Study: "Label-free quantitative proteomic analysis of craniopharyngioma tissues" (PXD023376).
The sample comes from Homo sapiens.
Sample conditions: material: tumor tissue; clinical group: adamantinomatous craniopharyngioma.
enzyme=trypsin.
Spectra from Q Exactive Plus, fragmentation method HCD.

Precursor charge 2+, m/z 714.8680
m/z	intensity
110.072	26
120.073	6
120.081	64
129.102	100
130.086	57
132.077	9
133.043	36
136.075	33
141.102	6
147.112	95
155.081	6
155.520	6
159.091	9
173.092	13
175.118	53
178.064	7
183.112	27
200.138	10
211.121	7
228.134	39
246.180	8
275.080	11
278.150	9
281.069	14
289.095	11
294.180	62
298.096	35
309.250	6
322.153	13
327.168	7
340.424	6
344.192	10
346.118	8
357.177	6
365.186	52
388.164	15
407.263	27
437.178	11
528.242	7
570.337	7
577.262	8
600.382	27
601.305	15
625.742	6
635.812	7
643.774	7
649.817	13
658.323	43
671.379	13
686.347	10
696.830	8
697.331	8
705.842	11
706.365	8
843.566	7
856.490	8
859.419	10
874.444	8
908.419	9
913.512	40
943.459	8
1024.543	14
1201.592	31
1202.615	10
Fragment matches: [(120.081, "immonium F"), (129.102, "y1-H2O"), (130.086, "y1-NH3"), (133.043, "immonium C(cam)"), (136.075, "immonium Y"), (147.112, "y1"), (200.138, "a2"), (228.134, "b2"), (275.080, "int NC[Carbamidomethyl]"), (289.095, "int C[Carbamidomethyl]Q"), (294.180, "y2"), (344.192, "int GK[Carbamidomethyl]T"), (346.118, "int C[Carbamidomethyl]QG"), (388.164, "b3"), (407.263, "y3"), (601.305, "y9++"), (649.817, "y10-NH3++"), (658.323, "y10++"), (671.379, "y5"), (856.490, "y6"), (913.512, "y7"), (1024.543, "y8-NH3"), (1201.592, "y9")]
Top candidate: INC[Carbamidomethyl]QGK[Carbamidomethyl]TYLFK 0.90
Monoisotopic mass: 1427.7231 Da
Error: -1.2 ppm
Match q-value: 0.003
Species: Homo sapiens